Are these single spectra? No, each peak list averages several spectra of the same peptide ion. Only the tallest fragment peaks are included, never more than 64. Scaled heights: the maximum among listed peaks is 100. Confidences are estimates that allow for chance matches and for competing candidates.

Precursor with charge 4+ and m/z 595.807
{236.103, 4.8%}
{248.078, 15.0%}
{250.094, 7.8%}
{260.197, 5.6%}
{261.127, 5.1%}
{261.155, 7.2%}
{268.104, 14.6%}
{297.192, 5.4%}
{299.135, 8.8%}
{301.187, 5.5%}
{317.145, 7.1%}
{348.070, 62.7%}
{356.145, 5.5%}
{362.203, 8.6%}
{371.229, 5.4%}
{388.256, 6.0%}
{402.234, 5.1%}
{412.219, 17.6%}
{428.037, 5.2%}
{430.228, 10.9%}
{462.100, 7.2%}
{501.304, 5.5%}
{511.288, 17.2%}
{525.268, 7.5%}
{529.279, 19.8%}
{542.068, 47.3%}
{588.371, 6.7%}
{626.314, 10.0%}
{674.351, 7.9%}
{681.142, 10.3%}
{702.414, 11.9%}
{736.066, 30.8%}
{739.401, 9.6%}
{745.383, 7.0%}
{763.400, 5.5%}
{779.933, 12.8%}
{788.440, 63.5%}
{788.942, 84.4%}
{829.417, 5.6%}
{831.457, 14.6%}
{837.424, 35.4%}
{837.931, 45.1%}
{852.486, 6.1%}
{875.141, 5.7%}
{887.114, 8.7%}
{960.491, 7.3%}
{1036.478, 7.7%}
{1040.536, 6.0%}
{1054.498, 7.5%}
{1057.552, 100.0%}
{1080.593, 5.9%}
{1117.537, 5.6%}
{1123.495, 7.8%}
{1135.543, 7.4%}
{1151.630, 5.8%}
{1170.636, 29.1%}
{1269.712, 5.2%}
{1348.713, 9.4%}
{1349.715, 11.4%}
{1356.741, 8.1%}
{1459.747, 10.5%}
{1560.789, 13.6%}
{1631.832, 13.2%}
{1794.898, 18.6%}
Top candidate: TGGTLVYATC(+57.02)SVLPEENSLQIK, confident
Modified residues: carbamidomethylation on C10 | Formula: C103H170N26O36S | Monoisotopic mass: 2379.1992 Da | Cleavages seen: 13 of 21 | Source protein: Ribosomal RNA small subunit methyltransferase B (rsmB, P36929) | Location: 366-387 | Organism: Escherichia coli | Residues the ladder does not order: T1-T4, V6-A8, T9-C10, S18-L19, I21-K22
Fragment ions:
* 260.197 = y2
* 299.135 = b4-H2O
* 317.145 = b4
* 356.145 = internal PEE
* 371.229 = y3-NH3
* 388.256 = y3
* 402.234 = a5
* 412.219 = b5-H2O
* 430.228 = b5
* 511.288 = b6-H2O
* 588.371 = y5
* 674.351 = b7-H2O
* 702.414 = y6
* 745.383 = b8-H2O
* 763.400 = b8
* 831.457 = y7
* 960.491 = y8
* 1040.536 = y9-NH3
* 1057.552 = y9
* 1170.636 = y10
* 1269.712 = y11
* 1356.741 = y12

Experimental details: The sample was obtained from Escherichia coli. Which fragmentation method? HCD.